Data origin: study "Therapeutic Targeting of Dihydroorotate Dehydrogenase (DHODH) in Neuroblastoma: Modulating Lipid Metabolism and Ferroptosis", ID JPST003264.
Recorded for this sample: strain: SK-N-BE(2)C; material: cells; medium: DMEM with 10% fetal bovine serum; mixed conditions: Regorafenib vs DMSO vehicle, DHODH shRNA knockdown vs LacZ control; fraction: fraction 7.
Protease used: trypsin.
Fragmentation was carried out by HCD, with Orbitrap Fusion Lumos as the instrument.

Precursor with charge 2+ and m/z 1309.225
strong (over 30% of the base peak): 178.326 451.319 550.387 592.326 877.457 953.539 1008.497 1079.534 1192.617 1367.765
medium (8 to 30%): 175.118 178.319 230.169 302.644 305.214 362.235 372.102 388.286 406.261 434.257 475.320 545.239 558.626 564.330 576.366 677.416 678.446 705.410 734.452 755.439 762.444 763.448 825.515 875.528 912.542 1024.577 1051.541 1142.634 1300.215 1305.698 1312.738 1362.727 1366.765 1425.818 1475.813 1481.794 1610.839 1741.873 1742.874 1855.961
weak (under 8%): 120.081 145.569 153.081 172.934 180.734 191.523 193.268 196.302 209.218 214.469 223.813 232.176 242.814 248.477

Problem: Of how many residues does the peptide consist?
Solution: The peptide has 19 residues.

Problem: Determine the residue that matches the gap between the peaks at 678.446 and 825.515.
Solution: Spacing 147.069 -> phenylalanine (F), residue mass 147.068.

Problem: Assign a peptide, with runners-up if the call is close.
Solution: (+304.21)-EGTIGDMAILGITESFQVK(+304.21) [0.99]

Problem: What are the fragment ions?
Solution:
m/z 451.32: y1
m/z 550.39: y2
m/z 678.45: y3
m/z 825.52: y4
m/z 912.54: y5
m/z 1142.63: y7
m/z 1312.74: y9
m/z 1425.82: y10
m/z 434.26: b1
m/z 592.33: b3
m/z 705.41: b4
m/z 877.46: b6
m/z 1008.50: b7
m/z 1079.53: b8
m/z 1192.62: b9
m/z 1305.70: b10
m/z 1362.73: b11
m/z 1475.81: b12
m/z 406.26: a1
m/z 564.33: a3
m/z 677.42: a4
m/z 1051.54: a8
m/z 1300.22: prec-H2O²⁺
m/z 120.08: imm(F)
m/z 305.21: cleaved tag

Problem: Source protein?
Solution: T-complex protein 1 subunit beta (CCT2, P78371), residues 482 to 500.